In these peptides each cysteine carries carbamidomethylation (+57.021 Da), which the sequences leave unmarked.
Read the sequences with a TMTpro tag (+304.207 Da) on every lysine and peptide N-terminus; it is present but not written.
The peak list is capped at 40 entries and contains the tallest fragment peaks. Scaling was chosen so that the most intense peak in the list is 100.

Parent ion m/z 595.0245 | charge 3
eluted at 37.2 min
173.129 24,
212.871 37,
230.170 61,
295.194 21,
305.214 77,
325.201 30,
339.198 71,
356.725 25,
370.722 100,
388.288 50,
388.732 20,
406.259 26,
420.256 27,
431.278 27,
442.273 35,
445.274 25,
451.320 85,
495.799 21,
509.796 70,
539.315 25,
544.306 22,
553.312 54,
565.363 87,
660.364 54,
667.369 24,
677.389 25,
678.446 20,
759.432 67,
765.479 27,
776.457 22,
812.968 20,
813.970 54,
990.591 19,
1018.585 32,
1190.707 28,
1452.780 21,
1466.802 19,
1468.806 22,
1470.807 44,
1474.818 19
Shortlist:
1. RSEVLESLNK (confident)
PTMs: only the fixed ones | Molecular formula: C65[13C]14H137N17[15N]4O24 | Theoretical neutral mass: 1782.0496 Da | Backbone bonds with an ion: 7 of 9 | Neutral mass: 1782.052 Da
Fragment ions: 565.363 -> y2, 451.320 -> y1, 305.214 -> cleaved tag, 339.198 -> b3(2+), 509.796 -> b6(2+), 759.432 -> b4-NH3, 660.364 -> b3-NH3, 553.312 -> b7(2+), 1018.585 -> b6, 765.479 -> y4, 445.274 -> b5(2+), 677.389 -> b3, 544.306 -> b7-H2O(2+), 776.457 -> b4, 678.446 -> y3, 388.732 -> b4(2+), 990.591 -> a6

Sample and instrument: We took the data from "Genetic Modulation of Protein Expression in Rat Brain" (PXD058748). The sample was obtained from Rattus norvegicus. Sample conditions: material: whole brain. The enzyme used for digestion was trypsin. Data were collected with HCD fragmentation on Orbitrap Fusion.